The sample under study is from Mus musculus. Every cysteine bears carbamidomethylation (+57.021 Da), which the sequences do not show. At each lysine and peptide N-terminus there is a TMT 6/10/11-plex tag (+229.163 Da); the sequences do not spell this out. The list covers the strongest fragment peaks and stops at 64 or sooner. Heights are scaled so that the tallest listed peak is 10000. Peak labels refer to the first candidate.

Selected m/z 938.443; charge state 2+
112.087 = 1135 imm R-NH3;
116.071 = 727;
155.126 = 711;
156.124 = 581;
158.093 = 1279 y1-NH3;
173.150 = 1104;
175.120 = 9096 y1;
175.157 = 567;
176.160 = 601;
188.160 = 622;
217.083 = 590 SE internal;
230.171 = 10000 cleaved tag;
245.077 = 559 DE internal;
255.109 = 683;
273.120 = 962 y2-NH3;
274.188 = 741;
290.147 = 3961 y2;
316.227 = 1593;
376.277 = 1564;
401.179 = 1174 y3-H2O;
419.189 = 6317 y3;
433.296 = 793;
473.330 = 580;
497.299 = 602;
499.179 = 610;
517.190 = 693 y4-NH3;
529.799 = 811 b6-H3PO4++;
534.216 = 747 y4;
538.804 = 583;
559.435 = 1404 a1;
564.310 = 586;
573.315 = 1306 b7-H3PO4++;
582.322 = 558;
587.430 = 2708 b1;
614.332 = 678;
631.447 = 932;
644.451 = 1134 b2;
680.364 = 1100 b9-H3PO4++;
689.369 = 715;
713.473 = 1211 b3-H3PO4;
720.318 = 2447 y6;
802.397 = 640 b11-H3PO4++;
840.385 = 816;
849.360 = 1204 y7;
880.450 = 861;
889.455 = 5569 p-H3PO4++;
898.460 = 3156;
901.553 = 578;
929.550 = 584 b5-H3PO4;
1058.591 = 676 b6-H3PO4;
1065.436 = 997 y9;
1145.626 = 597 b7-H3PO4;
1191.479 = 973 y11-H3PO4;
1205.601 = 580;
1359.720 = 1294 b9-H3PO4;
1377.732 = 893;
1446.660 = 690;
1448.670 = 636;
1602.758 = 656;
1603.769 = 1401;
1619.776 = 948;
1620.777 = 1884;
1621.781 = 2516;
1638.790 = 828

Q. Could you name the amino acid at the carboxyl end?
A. Arginine [R].

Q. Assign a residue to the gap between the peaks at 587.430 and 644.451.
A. The two peaks differ by 57.021; this matches glycine (G), residue mass 57.021.

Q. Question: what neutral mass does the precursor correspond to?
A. With 1.00728 as the proton mass, (m/z − 1.00728) × 2 = 1874.871 Da.

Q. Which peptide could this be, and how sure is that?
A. KGS[Phospho]SEESVDEDR
Confidence: high, 95%
Close rivals: -

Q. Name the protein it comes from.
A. Ankyrin-2 (Ank2, Q8C8R3), residues 1697 to 1708.

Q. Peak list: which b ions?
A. b1 and b2.

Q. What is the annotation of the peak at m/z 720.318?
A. Assignment for m/z 720.318: y6, i.e. the last 6 residues (SVDEDR), charge 1+.